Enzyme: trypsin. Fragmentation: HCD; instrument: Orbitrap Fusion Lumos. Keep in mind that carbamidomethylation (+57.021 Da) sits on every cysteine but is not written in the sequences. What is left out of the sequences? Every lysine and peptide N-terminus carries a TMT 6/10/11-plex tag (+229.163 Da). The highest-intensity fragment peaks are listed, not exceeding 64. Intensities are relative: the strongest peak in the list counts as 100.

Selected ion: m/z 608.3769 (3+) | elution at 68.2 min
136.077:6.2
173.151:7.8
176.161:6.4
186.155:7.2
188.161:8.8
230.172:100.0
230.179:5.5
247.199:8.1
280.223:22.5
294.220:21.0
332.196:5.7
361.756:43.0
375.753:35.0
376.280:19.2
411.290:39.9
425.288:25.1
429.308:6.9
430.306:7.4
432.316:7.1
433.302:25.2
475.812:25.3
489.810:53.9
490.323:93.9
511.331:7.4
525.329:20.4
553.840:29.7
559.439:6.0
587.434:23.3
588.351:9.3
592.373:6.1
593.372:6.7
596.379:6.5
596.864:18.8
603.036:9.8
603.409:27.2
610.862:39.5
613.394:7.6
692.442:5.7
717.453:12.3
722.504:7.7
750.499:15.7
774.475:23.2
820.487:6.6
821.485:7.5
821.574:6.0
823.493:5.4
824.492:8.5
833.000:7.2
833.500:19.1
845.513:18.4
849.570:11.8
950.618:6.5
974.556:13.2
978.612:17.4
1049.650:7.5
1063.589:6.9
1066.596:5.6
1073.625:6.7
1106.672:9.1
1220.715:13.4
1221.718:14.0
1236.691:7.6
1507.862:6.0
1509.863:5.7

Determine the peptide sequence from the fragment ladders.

From precursor m/z 608.3769 and charge 3+, the neutral mass comes to 1822.109 Da.

y series, read from the C-terminus, starting from water plus a proton (19.018):
y1 376.280: +357.262 = K(+229.16)
y2 433.302: +57.022 = G
y3 490.323: +57.021 = G
y4 603.409: +113.086 = L/I
y5 717.453: +114.044 = N
y6 774.475: +57.022 = G
y7 845.513: +71.038 = A
y8 974.556: +129.043 = E
y9 1073.625: +99.069 = V
y10 1236.691: +163.066 = Y
Delta mass, final y ion to intact peptide (MH+): 586.43 = K(+229.16) with the terminal +229.16

Starting from a proton (1.007), the b series reads from the N-terminus:
b1 587.434: +586.427 = K(+229.16) with the terminal +229.16
b2 750.499: +163.065 = Y
b3 849.570: +99.071 = V
b4 978.612: +129.042 = E
b5 1049.650: +71.038 = A
b6 1106.672: +57.022 = G
b7 1220.715: +114.043 = N

The sequence assigned to this spectrum is KYVEAGNLGGK, and its computed mass is 1822.092 Da. Caveat: nothing in these steps tells L from I.

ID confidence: 99%
Explained peaks: [(230.172, "whole tag"), (490.323, "y3"), (489.810, "b4²⁺"), (610.862, "b7²⁺"), (375.753, "b2²⁺"), (553.840, "b6²⁺"), (603.409, "y4"), (433.302, "y2"), (425.288, "b3²⁺"), (587.434, "b1"), (774.475, "y6"), (294.220, "b1²⁺"), (525.329, "b5²⁺"), (376.280, "y1"), (845.513, "y7"), (978.612, "b4"), (750.499, "b2"), (1221.718, "b7 iso1"), (1220.715, "b7"), (974.556, "y8"), (717.453, "y5"), (849.570, "b3"), (1106.672, "b6"), (722.504, "a2"), (1236.691, "y10"), (1049.650, "b5"), (1073.625, "y9"), (950.618, "a4"), (136.077, "imm. Y"), (559.439, "a1"), (821.574, "a3")]